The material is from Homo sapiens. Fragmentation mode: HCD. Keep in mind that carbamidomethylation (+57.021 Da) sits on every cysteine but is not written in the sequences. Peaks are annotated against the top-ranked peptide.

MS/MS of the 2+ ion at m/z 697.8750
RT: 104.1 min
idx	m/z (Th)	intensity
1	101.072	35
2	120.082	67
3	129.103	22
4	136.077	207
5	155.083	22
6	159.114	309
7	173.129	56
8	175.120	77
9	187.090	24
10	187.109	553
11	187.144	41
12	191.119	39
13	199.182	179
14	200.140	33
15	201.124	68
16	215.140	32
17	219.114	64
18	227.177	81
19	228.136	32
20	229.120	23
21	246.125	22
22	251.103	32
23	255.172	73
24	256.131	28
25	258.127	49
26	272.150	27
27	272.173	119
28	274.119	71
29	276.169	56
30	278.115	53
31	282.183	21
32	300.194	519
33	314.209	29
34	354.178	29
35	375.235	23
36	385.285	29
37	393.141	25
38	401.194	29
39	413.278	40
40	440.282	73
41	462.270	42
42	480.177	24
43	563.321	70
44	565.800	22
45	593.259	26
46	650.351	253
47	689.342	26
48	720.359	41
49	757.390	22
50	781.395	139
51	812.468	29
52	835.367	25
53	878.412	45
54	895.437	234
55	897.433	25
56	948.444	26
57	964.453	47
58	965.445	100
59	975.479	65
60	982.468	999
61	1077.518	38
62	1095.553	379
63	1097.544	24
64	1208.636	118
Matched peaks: 175.120: y1 +R; 276.169: y2 +T; 375.235: y3 +V; 462.270: y4 +S; 563.321: y5 +T; 650.351: y6 +S; 781.395: y7 +M; 895.437: y8 +N; 982.468: y9 +S; 1095.553: y10 +I; 1208.636: y11 +L; 187.109: b2 +SV; 300.194: b3 +L; 413.278: b4 +I; 878.412: y8-NH3; 964.453: y9-H2O; 965.445: y9-NH3; 282.183: b3-H2O; 159.114: a2; 385.285: a4; 173.129: int IS-CO; 199.182: int LI-CO; 201.124: int IS; 227.177: int LI; 314.209: int LIS
Peptide candidates:
1. SVLISNMSTSVTR	99%
Mods: none | Elemental formula: C57H103N17O21S | Monoisotopic mass: 1393.7235 Da | Error: +8.5 ppm | Explained intensity: 73% | Bond coverage: 11 of 12 | From protein: AP-1 complex subunit gamma-1 (AP1G1, O43747) | Location: 511-523 | Protein's organism: Homo sapiens | Precursor neutral mass: 1393.735 Da